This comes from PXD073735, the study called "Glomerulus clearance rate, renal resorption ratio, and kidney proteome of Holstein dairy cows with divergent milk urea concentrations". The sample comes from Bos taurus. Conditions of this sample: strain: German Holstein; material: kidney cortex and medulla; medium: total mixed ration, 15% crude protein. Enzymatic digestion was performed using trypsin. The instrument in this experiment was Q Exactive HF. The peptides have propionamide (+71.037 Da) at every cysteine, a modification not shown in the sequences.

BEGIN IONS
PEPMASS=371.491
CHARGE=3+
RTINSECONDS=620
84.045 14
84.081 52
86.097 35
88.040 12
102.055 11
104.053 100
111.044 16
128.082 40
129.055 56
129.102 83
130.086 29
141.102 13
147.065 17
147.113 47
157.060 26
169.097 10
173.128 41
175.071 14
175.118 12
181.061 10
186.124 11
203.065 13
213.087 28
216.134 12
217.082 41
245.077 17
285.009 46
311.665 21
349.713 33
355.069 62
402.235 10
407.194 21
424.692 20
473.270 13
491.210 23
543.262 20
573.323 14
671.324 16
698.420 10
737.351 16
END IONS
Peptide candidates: {"MDEDSKMEK": 0.99}
Elemental formula: C43H73N11O19S2; Calculated mass: 1111.4526 Da; Bonds covered: 5 of 8; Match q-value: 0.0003; Residues the ladder does not order: D2-E3, S5-K6, M7-E8
Peak labels:
- y1+, 147.113
- y3+, 407.194
- y5++, 311.665
- y6+, 737.351
- y8++, 491.210
- y1-H2O+, 129.102
- y1-NH3+, 130.086
- y7-H2O++, 424.692
- imm(E-H2O), 84.045
- imm(K-NH3), 84.081
- imm(D), 88.040
- imm(E), 102.055
- imm(M), 104.053